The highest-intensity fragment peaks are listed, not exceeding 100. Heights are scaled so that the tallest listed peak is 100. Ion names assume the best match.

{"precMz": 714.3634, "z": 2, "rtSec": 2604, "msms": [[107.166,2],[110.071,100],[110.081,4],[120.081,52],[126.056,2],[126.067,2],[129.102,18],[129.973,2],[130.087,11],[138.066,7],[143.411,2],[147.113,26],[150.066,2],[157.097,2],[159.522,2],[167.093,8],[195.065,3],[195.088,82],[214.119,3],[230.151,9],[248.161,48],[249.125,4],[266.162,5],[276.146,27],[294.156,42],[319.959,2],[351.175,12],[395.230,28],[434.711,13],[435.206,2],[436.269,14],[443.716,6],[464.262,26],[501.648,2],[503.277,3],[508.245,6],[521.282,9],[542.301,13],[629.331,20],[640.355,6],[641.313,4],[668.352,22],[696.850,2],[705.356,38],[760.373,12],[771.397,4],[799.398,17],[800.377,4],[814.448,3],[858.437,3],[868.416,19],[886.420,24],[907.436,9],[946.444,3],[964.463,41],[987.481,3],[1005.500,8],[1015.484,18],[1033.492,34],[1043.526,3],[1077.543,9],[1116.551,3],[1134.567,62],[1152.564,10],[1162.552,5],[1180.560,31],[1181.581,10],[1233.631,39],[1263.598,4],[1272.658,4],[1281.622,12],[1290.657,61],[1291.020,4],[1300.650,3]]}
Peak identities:
147.113	y1
248.161	y2
395.230	y3
542.301	y4
629.331	y5
760.373	y6
907.436	y7
964.463	y8
1077.543	y9
1134.567	y10
1233.631	y11
1290.657	y12
195.088	b2
294.156	b3
351.175	b4
464.262	b5
521.282	b6
668.352	b7
799.398	b8
886.420	b9
443.716	b9++
1033.492	b10
1180.560	b11
1281.622	b12
641.313	b12++
129.102	y1-H2O
130.087	y1-NH3
230.151	y2-H2O
946.444	y8-H2O
1116.551	y10-H2O
1272.658	y12-H2O
276.146	b3-H2O
503.277	b6-H2O
868.416	b9-H2O
434.711	b9-H2O++
1015.484	b10-H2O
508.245	b10-H2O++
1162.552	b11-H2O
1263.598	b12-H2O
167.093	a2
266.162	a3
436.269	a5
640.355	a7
771.397	a8
1005.500	a10
1152.564	a11
705.356	precursor-H2O++
157.097	int(GV)
214.119	int(GVG)
249.125	int(FT)
110.071	immonium H
120.081	immonium F
Proposed peptide: HGVGLGFMSFFTK [0.99]
Elemental formula: C68H98N16O16S; Monoisotopic mass: 1426.7067 Da; Mass error: +3.9 ppm; Cleavages seen: 12 of 12; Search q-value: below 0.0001; Source protein: Dihydrolipoyllysine-residue succinyltransferase component of 2-oxoglutarate dehydrogenase complex (Celly_1821, F0RC10); Protein positions: 221-233; Species: Cellulophaga lytica; Residues whose order the peaks leave open: none

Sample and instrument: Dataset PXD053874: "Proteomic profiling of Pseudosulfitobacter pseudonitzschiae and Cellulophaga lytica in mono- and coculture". Species listed for the study: Cellulophaga lytica and Pseudosulfitobacter pseudonitzschiae. Sample conditions: material: cells from agar colonies; medium: RMAR agar (1.2% agar). Proteins were proteolysed with trypsin. Which instrument and fragmentation? Orbitrap Exploris 480 and HCD.